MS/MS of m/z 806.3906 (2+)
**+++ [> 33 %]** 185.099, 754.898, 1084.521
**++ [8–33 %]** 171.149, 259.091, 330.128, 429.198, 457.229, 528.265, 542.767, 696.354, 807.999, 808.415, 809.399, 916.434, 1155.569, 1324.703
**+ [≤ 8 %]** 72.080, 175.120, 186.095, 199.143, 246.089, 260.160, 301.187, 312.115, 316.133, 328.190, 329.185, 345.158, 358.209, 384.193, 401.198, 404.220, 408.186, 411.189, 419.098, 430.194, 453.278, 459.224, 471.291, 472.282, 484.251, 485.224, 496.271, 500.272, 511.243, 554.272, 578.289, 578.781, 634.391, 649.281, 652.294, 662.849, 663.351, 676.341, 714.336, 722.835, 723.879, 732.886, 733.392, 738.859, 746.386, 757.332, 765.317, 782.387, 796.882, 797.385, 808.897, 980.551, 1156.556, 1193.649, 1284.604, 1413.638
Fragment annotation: y1 +R 175.120, y5 649.281, y8 +PGI 916.434, y10 +PA 1084.521, y10++ 542.767, y11 +A 1155.569, y11++ 578.289, y12 +E 1284.604, y13 +E 1413.638, b2 +VV 199.143, b3 +E 328.190, b4 +E 457.229, b5 +A 528.265, b7 +PA 696.354, y7-H2O++ 401.198, a2 171.149, a5 500.272, parent-H2O++ 797.385, int. EEA 330.128, int. VEEA 429.198, imm. V 72.080
Possible peptides:
1. VVEEAPAPGITDEER - 99%
Mods: none
Formula: C68H110N18O27
Mass error: -7.5 ppm
Explained intensity: 35%
Bond coverage: 7 of 14
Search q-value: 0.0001
Order taken from the database: P6-A7, P8-I10, T11-E14

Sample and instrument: Sampled organism(s): Methylotuvimicrobium alcaliphilum 20Z. The study asks how a Methylotuvimicrobium alcaliphilum strain adapted by laboratory evolution to tolerate rhamnolipids differs from its parent when grown on methane without rhamnolipids. The wild-type and adapted (DASS) strains were grown in triplicate in Pi medium under methane–air, and cells were harvested at 24 and 48 h for whole-proteome analysis. Proteomic results were combined with metabolite and fatty acid measurements. Batch cultures in 10 ml Pi medium (3% NaCl) under methane:air at 30°C; cells harvested at 24 and 48 h, stored at −80°C; whole-proteome digestion and LC-MS/MS per published protocol; label-free NSAF quantification. Proteins were proteolysed with trypsin. The instrument was 6550 iFunnel Q-TOF LC/MS.